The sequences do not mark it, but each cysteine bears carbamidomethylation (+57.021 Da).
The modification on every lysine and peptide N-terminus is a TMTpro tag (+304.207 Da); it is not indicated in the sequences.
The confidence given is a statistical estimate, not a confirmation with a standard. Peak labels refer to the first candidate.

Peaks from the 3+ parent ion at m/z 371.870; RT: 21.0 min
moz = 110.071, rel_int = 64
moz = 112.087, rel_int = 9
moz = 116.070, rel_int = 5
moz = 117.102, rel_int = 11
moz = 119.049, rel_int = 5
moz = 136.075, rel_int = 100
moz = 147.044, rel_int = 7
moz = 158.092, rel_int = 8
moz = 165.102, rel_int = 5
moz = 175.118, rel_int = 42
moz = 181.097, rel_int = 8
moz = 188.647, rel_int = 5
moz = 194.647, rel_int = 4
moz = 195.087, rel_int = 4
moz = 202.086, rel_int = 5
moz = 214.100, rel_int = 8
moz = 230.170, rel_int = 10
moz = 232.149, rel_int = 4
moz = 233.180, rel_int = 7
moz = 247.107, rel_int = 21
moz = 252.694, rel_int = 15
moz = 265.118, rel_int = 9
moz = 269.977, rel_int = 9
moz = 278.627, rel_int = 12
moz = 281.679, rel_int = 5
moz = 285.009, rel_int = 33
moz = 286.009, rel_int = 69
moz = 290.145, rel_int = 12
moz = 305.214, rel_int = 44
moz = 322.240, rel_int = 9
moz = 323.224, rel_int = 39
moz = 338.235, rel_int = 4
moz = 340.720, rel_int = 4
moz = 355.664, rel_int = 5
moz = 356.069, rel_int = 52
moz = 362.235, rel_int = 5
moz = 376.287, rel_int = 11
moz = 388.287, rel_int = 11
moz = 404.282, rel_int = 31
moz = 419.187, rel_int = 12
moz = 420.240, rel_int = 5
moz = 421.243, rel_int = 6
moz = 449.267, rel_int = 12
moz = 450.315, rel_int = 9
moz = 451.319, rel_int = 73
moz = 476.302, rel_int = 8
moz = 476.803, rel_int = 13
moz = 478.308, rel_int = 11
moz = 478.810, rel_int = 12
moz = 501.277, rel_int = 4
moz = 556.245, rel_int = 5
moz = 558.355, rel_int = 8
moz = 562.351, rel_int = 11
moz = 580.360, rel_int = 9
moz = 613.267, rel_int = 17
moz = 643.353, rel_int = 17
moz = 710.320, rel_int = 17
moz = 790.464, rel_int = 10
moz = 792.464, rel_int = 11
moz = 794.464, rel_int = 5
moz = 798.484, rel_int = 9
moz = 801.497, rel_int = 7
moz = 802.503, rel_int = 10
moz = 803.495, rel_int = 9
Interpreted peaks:
y1: 175.12
y2: 290.15
y3: 419.19
y4: 556.25
y4^2+: 278.63
y5: 613.27
y6: 710.32
y6^2+: 355.66
b1: 404.28
b3: 558.36
y1-NH3: 158.09
a1: 376.29
imm(H): 110.07
imm(R-NH3): 112.09
tag ion: 305.21
Hits: {"VPGHEDR": "99%"}
Intensity explained: 29%
Backbone bonds with an ion: 6 of 6
Organism: Homo sapiens

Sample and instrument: The sample was taken from Homo sapiens. Digestion of the proteins employed trypsin. Fragmentation by HCD; spectra measured on Orbitrap Exploris 480.